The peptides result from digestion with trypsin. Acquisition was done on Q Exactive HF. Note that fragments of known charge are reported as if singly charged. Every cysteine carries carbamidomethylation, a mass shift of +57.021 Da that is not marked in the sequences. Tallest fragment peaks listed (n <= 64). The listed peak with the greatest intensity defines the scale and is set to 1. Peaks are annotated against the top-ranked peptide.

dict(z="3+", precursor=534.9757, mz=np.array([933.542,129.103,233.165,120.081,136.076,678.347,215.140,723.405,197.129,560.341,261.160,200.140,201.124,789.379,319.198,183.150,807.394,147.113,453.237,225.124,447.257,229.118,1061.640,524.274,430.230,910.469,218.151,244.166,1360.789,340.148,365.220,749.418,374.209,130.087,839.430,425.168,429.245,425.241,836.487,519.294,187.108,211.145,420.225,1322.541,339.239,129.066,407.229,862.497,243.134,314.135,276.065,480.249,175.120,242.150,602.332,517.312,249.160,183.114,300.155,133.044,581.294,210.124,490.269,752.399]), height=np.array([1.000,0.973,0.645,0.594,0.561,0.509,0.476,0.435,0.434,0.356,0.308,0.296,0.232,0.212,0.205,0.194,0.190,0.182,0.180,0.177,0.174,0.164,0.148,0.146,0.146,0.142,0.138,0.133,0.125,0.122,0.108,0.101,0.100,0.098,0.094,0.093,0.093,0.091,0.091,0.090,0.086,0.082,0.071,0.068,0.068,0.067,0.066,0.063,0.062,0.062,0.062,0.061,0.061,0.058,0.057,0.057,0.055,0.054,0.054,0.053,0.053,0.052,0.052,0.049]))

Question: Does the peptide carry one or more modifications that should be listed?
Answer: The answer is no.

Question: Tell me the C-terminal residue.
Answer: It is lysine (K).

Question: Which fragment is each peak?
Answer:
y8 933.542
y1-H2O 129.103
immonium Y 136.076
a2 215.140
y6 723.405
y5 560.341
y2-H2O 200.140
y2-NH3 201.124
y3 319.198
int. PI-CO 183.150
y1 147.113
b4-H2O 453.237
b2-H2O 225.124
y4 447.257
int. LD 229.118
y9 1061.640
b5-H2O 524.274
y4-NH3 430.230
y2 218.151
y12 1360.789
b3-H2O 340.148
b7-H2O 749.418
int. PIY 374.209
y1-NH3 130.087
y4-H2O 429.245
y7 836.487
int. PI 211.145
int. KPI 339.239
b8-H2O 862.497
b2 243.134
int. LQ 242.150
int. DLA 300.155

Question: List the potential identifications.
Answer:
  ELDLAKPIYLQTAK: 99%

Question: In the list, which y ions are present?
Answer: y1, y2, y3, y4, y5, y6, y7, y8, y9 and y12.